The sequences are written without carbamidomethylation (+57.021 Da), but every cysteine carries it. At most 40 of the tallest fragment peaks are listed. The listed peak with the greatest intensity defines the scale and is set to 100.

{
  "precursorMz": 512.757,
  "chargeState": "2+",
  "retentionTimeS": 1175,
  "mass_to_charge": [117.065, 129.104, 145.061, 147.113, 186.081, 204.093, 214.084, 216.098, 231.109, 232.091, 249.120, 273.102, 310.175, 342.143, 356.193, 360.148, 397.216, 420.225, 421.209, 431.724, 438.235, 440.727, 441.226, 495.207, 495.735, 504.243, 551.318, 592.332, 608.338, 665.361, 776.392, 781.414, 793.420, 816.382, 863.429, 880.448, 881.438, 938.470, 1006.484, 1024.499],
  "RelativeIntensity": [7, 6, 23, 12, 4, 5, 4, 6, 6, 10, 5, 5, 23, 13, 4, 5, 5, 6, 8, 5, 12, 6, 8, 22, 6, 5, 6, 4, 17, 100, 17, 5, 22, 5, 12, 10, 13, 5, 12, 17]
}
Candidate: SGSQGGIQYK
Estimated probability: 99%
Modifications: none
Formula: C43H69N13O16
Monoisotopic mass: 1023.4985 Da
Matched intensity: 78%
Bonds covered: 8 of 9
Protein match: TSGP4 (M9W8K9)
Location: 104-113
Protein's organism: Ornithodoros moubata
Neutral mass: 1023.499 Da
Stretches of unproven order: S1-G2
Peak assignments:
665.361: y6
310.175: y2
145.061: b2
793.420: y7
1024.499: p
608.338: y5
776.392: y7-NH3
342.143: b4-H2O
438.235: y3
863.429: y8-NH3
147.113: y1
232.091: b3
880.448: y8
421.209: y3-NH3
117.065: a2
216.098: int(SQ)
129.104: y1-H2O
440.727: y8^2+
551.318: y4
420.225: y3-H2O
504.243: p-NH3^2+
431.724: y8-H2O^2+
360.148: b4
397.216: y7^2+
214.084: b3-H2O
356.193: int(QGGI)

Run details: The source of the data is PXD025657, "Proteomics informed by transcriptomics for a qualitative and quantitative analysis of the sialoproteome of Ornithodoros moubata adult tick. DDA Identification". Sample organism: Ornithodoros moubata. Sample conditions: material: saliva; time: adult. The proteins underwent trypsin digestion. Mass spectrometer: TripleTOF 6600.